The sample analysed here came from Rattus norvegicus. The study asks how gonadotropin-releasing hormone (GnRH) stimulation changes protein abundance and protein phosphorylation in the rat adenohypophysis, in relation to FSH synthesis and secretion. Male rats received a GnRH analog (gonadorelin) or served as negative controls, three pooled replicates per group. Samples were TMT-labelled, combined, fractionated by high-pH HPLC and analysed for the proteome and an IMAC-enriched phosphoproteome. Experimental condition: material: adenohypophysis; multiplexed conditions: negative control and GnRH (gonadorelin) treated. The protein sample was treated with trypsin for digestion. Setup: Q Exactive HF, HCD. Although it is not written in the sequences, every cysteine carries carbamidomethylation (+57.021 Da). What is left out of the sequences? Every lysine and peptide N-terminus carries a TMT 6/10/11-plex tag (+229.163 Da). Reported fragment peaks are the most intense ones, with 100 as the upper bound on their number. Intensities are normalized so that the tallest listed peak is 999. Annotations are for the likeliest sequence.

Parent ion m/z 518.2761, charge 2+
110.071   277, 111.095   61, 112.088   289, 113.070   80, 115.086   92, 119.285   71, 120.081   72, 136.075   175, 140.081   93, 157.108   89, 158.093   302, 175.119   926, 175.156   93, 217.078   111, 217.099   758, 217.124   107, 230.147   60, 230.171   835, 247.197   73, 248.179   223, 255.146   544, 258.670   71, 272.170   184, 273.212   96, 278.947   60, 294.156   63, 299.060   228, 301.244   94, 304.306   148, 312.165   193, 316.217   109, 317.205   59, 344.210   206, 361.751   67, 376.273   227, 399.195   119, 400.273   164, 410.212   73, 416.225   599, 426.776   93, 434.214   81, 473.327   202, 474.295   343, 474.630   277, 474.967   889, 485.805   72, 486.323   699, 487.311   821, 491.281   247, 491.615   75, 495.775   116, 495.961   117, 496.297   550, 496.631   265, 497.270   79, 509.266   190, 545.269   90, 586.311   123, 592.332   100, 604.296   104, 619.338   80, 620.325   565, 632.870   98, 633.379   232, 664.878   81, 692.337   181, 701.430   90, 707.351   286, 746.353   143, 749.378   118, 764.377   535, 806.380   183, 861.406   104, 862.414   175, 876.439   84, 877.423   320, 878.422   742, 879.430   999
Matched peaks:
ion	m/z
y1 +R	175.119
y2 +P	272.170
y4 +SG	416.225
y5 +E	545.269
y6 +F	692.337
b1 +N	344.210
b2 +F	491.281
b3 +E	620.325
b4 +S	707.351
b5 +G	764.377
y1-H2O	157.108
y1-NH3	158.093
y2-NH3	255.146
y3-NH3	312.165
y4-NH3	399.195
a1	316.217
a3	592.332
prec-H2O^2	509.266
imm. R-NH3	112.088
imm. F	120.081
whole tag	230.171
Best candidate: NFESGPR
Estimated confidence: near certain, 99%
Could also be: none in contention
Modifications: only the fixed ones
Molecular formula: C42[13C]4H71N12[15N]O14
Calculated monoisotopic mass: 1034.5348 Da
Intensity explained: 36%
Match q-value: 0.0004
Source protein: RB binding protein 6, ubiquitin ligase (Rbbp6, A0ABK0LEQ4)
Position in protein: 182-188
Species: Rattus norvegicus